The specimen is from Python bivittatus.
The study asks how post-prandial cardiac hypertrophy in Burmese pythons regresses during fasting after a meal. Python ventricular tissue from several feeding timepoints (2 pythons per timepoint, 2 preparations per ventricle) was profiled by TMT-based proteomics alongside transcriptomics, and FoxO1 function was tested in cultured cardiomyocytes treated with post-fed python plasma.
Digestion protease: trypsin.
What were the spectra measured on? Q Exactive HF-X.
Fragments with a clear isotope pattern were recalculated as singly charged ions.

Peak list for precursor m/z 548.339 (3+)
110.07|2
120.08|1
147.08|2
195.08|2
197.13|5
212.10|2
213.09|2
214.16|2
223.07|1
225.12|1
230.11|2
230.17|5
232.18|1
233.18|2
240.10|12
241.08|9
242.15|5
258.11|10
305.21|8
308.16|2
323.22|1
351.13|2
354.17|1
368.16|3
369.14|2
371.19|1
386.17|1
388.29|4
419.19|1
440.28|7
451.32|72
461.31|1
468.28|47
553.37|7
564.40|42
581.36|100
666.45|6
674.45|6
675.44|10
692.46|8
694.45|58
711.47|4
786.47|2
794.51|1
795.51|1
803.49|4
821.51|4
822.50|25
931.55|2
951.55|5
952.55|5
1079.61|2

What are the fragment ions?
451.32 (y1 +K[TMTpro]); 564.40 (y2 +L); 692.46 (y3 +Q); 821.51 (y4 +E); 468.28 (b1 +[TMTpro]-Y); 581.36 (b2 +L); 694.45 (b3 +L); 822.50 (b4 +Q); 951.55 (b5 +E); 1079.61 (b6 +Q); 674.45 (y3-H2O); 675.44 (y3-NH3); 803.49 (y4-H2O); 931.55 (y5-H2O); 440.28 (a1); 553.37 (a2); 666.45 (a3); 794.51 (a4); 214.16 (internal LQ-CO); 230.11 (internal QE-CO); 240.10 (internal QE-H2O); 242.15 (internal LQ); 258.11 (internal QE); 368.16 (internal QEQ-H2O); 371.19 (internal LQE); 386.17 (internal QEQ); 305.21 (cleaved tag); 952.55 (b5 iso1)

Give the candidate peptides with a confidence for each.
{"[TMTpro]-YLLQEQLK[TMTpro]": "99%"}

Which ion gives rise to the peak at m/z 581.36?
The signal at m/z 581.36 corresponds to b2, namely the first 2 residues (YL), charge 1+.

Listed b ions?
b1, b2, b3, b4, b5 and b6.

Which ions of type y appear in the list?
y1, y2, y3 and y4.